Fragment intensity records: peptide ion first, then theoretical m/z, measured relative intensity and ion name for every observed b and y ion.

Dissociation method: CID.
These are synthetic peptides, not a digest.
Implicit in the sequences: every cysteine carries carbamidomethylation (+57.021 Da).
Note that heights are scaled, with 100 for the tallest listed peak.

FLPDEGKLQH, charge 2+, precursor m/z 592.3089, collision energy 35
261.160:2.7 [b2]
284.135:0.2 [y2]
356.193:0.8 [y6(2+)]
358.213:0.1 [b3]
394.203:0.6 [b7(2+)]
397.219:0.8 [y3]
413.706:0.5 [y7(2+)]
462.233:100.0 [y8(2+)]
473.239:0.3 [b4]
518.775:2.2 [y9(2+)]
525.314:0.5 [y4]
582.336:3.5 [y5]
602.282:0.2 [b5]
659.304:0.2 [b6]
711.378:2.8 [y6]
787.398:0.7 [b7]
826.405:1.5 [y7]
900.483:0.6 [b8]
923.458:18.0 [y8]
1028.541:5.4 [b9]
1036.542:0.1 [y9]

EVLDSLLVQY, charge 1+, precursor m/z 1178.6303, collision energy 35
342.202:0.7 [b3]
409.208:1.0 [y3]
457.229:3.4 [b4]
522.292:2.2 [y4]
544.261:1.8 [b5]
635.376:2.2 [y5]
657.345:16.1 [b6]
722.408:2.7 [y6]
770.429:45.4 [b7]
837.435:1.2 [y7]
869.498:100.0 [b8]
950.519:3.2 [y8]
997.556:40.9 [b9]
1049.588:0.1 [y9]

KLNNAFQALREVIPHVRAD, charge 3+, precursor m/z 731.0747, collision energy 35
242.186:3.9 [b2]
271.158:1.7 [b5(2+)]
299.159:6.9 [y5(2+)]
347.685:15.7 [y6(2+)]
356.229:4.3 [b3]
361.183:5.5 [y3]
404.227:2.6 [y7(2+)]
444.240:1.2 [b8(2+)]
460.251:13.3 [y4]
470.272:5.6 [b4]
518.283:2.9 [y9(2+)]
541.309:6.6 [b5]
596.333:14.0 [y10(2+)]
597.310:12.7 [y5]
643.354:8.7 [b11(2+)]
652.875:7.5 [y11(2+)]
688.378:22.2 [b6]
688.394:22.2 [y12(2+)]
694.363:100.0 [y6]
749.430:40.6 [b13(2+)]
752.423:14.5 [y13(2+)]
807.447:18.6 [y7]
816.436:6.0 [b7]
866.486:7.2 [b15(2+)]
887.473:6.2 [b8]
906.516:8.1 [y8]
994.071:4.4 [b17(2+)]
1000.557:2.4 [b9]
1029.590:3.8 [b18(2+)]
1035.558:7.0 [y9]
1156.659:1.7 [b10]
1191.659:1.0 [y10]
1285.701:0.4 [b11]
1375.781:0.1 [y12]
1384.770:0.9 [b12]

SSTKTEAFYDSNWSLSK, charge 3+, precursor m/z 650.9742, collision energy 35
234.145:19.1 [y2]
253.134:2.5 [b5(2+)]
276.119:3.2 [b3]
317.656:3.8 [b6(2+)]
347.229:19.2 [y3]
353.174:2.3 [b7(2+)]
404.214:11.7 [b4]
411.211:5.2 [y7(2+)]
426.709:16.8 [b8(2+)]
434.261:46.1 [y4]
468.725:22.9 [y8(2+)]
505.262:9.1 [b5]
508.240:26.7 [b9(2+)]
550.256:61.3 [y9(2+)]
565.754:17.9 [b10(2+)]
620.340:51.1 [y5]
623.791:100.0 [y10(2+)]
634.304:56.8 [b6]
659.309:3.5 [y11(2+)]
666.291:10.4 [b12(2+)]
705.341:18.3 [b7]
723.830:8.1 [y12(2+)]
734.383:21.3 [y6]
759.331:39.6 [b13(2+)]
774.354:10.5 [y13(2+)]
802.847:24.4 [b14(2+)]
821.415:41.4 [y7]
838.402:10.0 [y14(2+)]
852.410:58.4 [b8]
888.926:22.8 [y15(2+)]
902.905:30.1 [b16(2+)]
932.442:4.5 [y16(2+)]
936.442:47.3 [y8]
1015.473:17.8 [b9]
1099.505:15.4 [y9]
1130.500:3.9 [b10]
1217.532:1.9 [b11]

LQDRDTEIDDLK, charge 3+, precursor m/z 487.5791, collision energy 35
147.113:1.6 [y1]
188.116:0.1 [y3(2+)]
242.150:12.8 [b2]
257.143:0.4 [b4(2+)]
260.197:34.4 [y2]
302.171:3.1 [y5(2+)]
314.656:2.2 [b5(2+)]
357.177:2.4 [b3]
365.180:2.4 [b6(2+)]
366.692:0.6 [y6(2+)]
375.224:3.8 [y3]
417.216:1.6 [y7(2+)]
429.701:17.4 [b7(2+)]
474.730:0.2 [y8(2+)]
490.251:0.7 [y4]
513.278:0.8 [b4]
543.757:6.0 [b9(2+)]
552.780:4.5 [y9(2+)]
601.270:43.2 [b10(2+)]
603.335:22.3 [y5]
610.294:100.0 [y10(2+)]
628.305:2.2 [b5]
657.812:1.1 [b11(2+)]
674.323:22.9 [y11(2+)]
729.353:3.5 [b6]
732.377:5.6 [y6]
833.425:1.4 [y7]
858.395:10.6 [b7]
948.452:0.2 [y8]
971.479:0.5 [b8]
1086.506:0.1 [b9]
1104.553:0.1 [y9]
1201.533:0.3 [b10]
1219.580:0.1 [y10]

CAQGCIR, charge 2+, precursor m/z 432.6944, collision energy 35
175.119:89.8 [y1]
232.075:39.3 [b2]
253.131:3.6 [y4(2+)]
288.203:24.1 [y2]
317.160:23.4 [y5(2+)]
352.679:14.4 [y6(2+)]
360.134:40.5 [b3]
417.155:90.6 [b4]
448.234:12.8 [y3]
505.255:100.0 [y4]
577.186:12.7 [b5]
633.314:90.5 [y5]
690.270:15.3 [b6]
704.351:3.7 [y6]

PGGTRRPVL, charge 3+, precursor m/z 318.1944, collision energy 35
132.102:0.9 [y1]
155.081:0.8 [b2]
212.103:0.1 [b3]
231.170:0.1 [y2]
235.130:0.3 [b5(2+)]
313.151:0.1 [b4]
313.180:0.1 [b6(2+)]
320.716:0.1 [y5(2+)]
328.223:0.6 [y3]
399.751:12.4 [y7(2+)]
411.241:2.1 [b8(2+)]
428.262:100.0 [y8(2+)]
469.252:0.2 [b5]
484.324:0.4 [y4]
625.353:0.1 [b6]

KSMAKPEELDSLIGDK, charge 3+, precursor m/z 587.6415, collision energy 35
216.134:0.6 [b2]
262.140:0.7 [y2]
273.168:0.1 [y5(2+)]
319.161:3.0 [y3]
322.183:0.2 [b6(2+)]
347.175:0.3 [b3]
374.198:0.3 [y7(2+)]
386.705:0.6 [b7(2+)]
418.212:1.7 [b4]
430.740:0.3 [y8(2+)]
432.245:3.1 [y4]
451.226:1.1 [b8(2+)]
495.261:0.8 [y9(2+)]
507.768:3.9 [b9(2+)]
545.329:2.6 [y5]
546.307:2.9 [b5]
565.282:3.9 [b10(2+)]
608.309:5.6 [y11(2+)]
608.798:5.6 [b11(2+)]
632.361:7.3 [y6]
665.340:2.6 [b12(2+)]
672.356:3.6 [y12(2+)]
707.875:5.9 [y13(2+)]
721.882:2.8 [b13(2+)]
747.388:7.0 [y7]
750.392:1.0 [b14(2+)]
772.402:3.4 [b7]
773.395:20.2 [y14(2+)]
807.906:11.1 [b15(2+)]
816.911:100.0 [y15(2+)]
860.472:3.4 [y8]
901.445:0.5 [b8]
989.515:2.1 [y9]
1014.529:0.2 [b9]
1118.558:0.6 [y10]
1129.556:0.1 [b10]
1215.610:8.3 [y11]
1216.588:5.4 [b11]
1329.672:0.1 [b12]
1343.705:0.2 [y12]
1414.742:0.1 [y13]

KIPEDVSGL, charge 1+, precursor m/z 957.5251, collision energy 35
276.155:0.5 [y3]
339.239:0.2 [b3]
375.224:0.5 [y4]
468.282:5.3 [b4]
490.251:2.0 [y5]
583.309:6.9 [b5]
619.293:0.3 [y6]
682.377:11.1 [b6]
716.346:100.0 [y7]
769.409:8.5 [b7]
826.430:7.6 [b8]
829.430:11.6 [y8]

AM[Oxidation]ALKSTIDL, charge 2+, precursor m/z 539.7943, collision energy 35
219.080:10.2 [b2]
247.129:31.0 [y2]
266.152:0.1 [b5(2+)]
290.117:9.2 [b3]
360.191:3.3 [b7(2+)]
360.213:3.3 [y3]
395.239:0.1 [y7(2+)]
403.201:12.4 [b4]
461.261:0.8 [y4]
474.247:100.0 [b9(2+)]
504.276:4.9 [y9(2+)]
531.296:18.6 [b5]
548.293:1.6 [y5]
618.328:1.8 [b6]
676.388:10.6 [y6]
719.376:6.5 [b7]
789.472:10.8 [y7]
832.460:59.3 [b8]
860.509:35.4 [y8]
947.487:14.6 [b9]
1007.544:0.1 [y9]

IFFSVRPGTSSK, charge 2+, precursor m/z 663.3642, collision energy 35
234.145:5.8 [y2]
261.160:20.6 [b2]
288.653:1.0 [y6(2+)]
321.177:4.7 [y3]
408.228:6.5 [b3]
416.238:1.2 [y8(2+)]
422.225:2.0 [y4]
424.245:0.8 [b7(2+)]
452.756:0.9 [b8(2+)]
459.754:10.4 [y9(2+)]
479.246:2.4 [y5]
495.260:6.8 [b4]
503.279:1.3 [b9(2+)]
533.288:100.0 [y10(2+)]
576.299:62.3 [y6]
590.311:3.9 [b11(2+)]
594.329:7.1 [b5]
606.822:84.1 [y11(2+)]
732.400:66.5 [y7]
750.430:66.9 [b6]
831.468:33.6 [y8]
847.482:1.8 [b7]
904.504:2.7 [b8]
918.500:51.5 [y9]
1005.552:10.5 [b9]
1065.569:92.7 [y10]
1092.584:12.9 [b10]
1179.616:20.5 [b11]
1212.637:7.3 [y11]